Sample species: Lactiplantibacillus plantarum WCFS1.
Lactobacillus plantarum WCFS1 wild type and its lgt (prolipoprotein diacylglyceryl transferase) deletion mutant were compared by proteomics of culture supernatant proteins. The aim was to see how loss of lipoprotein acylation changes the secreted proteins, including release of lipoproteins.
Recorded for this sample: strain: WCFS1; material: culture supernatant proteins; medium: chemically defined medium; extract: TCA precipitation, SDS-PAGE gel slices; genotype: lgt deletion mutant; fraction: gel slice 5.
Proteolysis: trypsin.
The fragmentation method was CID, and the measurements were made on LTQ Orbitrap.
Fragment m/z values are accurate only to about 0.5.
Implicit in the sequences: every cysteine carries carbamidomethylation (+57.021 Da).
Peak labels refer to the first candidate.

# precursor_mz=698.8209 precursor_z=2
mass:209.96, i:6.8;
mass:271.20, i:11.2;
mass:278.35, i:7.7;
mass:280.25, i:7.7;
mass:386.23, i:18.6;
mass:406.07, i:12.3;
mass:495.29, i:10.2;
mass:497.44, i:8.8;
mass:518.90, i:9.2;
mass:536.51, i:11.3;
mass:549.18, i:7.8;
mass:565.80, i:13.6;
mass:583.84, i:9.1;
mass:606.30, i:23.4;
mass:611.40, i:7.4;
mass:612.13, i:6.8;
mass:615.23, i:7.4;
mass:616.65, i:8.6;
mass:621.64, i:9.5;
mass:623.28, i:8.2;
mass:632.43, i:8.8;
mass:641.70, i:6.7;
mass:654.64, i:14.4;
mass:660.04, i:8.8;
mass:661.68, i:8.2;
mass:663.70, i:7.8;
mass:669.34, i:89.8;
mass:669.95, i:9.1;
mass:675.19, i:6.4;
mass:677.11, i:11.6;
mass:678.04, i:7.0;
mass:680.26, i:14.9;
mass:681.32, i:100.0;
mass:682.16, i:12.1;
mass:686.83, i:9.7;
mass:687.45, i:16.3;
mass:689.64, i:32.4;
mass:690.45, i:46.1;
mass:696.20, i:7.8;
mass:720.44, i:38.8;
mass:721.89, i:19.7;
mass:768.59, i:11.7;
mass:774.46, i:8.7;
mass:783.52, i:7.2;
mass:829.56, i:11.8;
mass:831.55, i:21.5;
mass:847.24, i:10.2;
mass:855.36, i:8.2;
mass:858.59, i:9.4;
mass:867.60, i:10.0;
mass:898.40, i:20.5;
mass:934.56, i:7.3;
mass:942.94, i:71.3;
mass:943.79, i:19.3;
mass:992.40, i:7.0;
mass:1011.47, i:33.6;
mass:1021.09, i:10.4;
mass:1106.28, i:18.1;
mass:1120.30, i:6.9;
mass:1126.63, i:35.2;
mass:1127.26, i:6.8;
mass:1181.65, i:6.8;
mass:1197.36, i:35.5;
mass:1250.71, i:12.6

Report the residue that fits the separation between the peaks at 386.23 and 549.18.
The residue mass of tyrosine (Y) is 163.06, which matches the gap of 162.95.

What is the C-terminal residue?
Lysine (K)

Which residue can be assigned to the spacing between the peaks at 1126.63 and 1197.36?
Observed 70.73, residue mass 71.04, matched to alanine (A).

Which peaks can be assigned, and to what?
406.07 = y4, 606.30 = y6, 720.44 = y7, 1011.47 = y9, 1126.63 = y10, 1197.36 = y11, 271.20 = b3, 386.23 = b4, 549.18 = b5, 677.11 = b6, 1106.28 = b10, 1250.71 = b12, 689.64 = precursor-18(2+)

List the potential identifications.
* AQADYQNSLDGSK, probability 0.99

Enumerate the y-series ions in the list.
y4, y6, y7, y9, y10 and y11.

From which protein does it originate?
Prophage P1 protein 5, superinfection exclusion (Cell surface N-anchored) (lp_0628, F9UL91), residues 193 to 205.

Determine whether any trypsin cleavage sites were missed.
It has none.

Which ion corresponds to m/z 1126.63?
The ion y10 gives the peak at m/z 1126.63; it corresponds to the last 10 residues (DYQNSLDGSK), charge 1+.